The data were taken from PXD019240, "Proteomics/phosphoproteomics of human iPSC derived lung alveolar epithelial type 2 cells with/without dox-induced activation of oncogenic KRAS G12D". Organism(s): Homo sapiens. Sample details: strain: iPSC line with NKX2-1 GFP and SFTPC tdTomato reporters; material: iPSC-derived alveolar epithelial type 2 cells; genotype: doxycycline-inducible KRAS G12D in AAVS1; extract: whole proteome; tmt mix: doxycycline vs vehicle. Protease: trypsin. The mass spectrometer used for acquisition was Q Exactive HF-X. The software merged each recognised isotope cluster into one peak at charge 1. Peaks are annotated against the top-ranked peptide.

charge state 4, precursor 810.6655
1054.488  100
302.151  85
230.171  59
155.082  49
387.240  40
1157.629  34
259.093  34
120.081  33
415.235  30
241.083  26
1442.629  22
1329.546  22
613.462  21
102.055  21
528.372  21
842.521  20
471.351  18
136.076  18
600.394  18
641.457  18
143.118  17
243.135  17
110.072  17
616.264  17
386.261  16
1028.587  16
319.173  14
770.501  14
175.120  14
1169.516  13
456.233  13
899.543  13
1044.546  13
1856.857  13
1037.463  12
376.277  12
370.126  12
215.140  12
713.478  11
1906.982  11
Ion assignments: 175.120 = y1+ +R, 319.173 = y3+ +SG, 456.233 = y4+ +H, 616.264 = y5+ +C[Carbamidomethyl], 1054.488 = y9+, 1169.516 = y10+ +D, 1329.546 = y11+ +C[Carbamidomethyl], 1442.629 = y12+ +L, 1856.857 = y16+, 471.351 = b2+ +LK[TMT6plex], 528.372 = b3+ +G, 641.457 = b4+ +I, 770.501 = b5+ +E, 899.543 = b6+ +E, 1028.587 = b7+ +E, 1157.629 = b8+ +E, 1037.463 = y9-NH3+, 613.462 = a4+, 155.082 = internal-PG, 215.140 = internal-IE-CO, 241.083 = internal-EE-H2O, 243.135 = internal-IE, 259.093 = internal-EE, 302.151 = internal-PGF, 415.235 = internal-LPGF, 102.055 = imm(E), 110.072 = imm(H), 120.081 = imm(F), 230.171 = cleaved tag
Match: LK[TMT6plex]GIEEEEILPGFILC[Carbamidomethyl]DPNNLC[Carbamidomethyl]HSGR
P(correct): 0.99
Modifications: a TMT 6/10/11-plex tag on K2, carbamidomethylation on C16 and carbamidomethylation on C22
Mass error: +0.3 ppm
Intensity explained: 81%
Bond coverage: 16 of 25
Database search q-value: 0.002
Protein match: Eukaryotic peptide chain release factor GTP-binding subunit ERF3A (GSPT1, P15170)
Residues: 366-391
Organism: Homo sapiens
Neutral mass: 3238.633 Da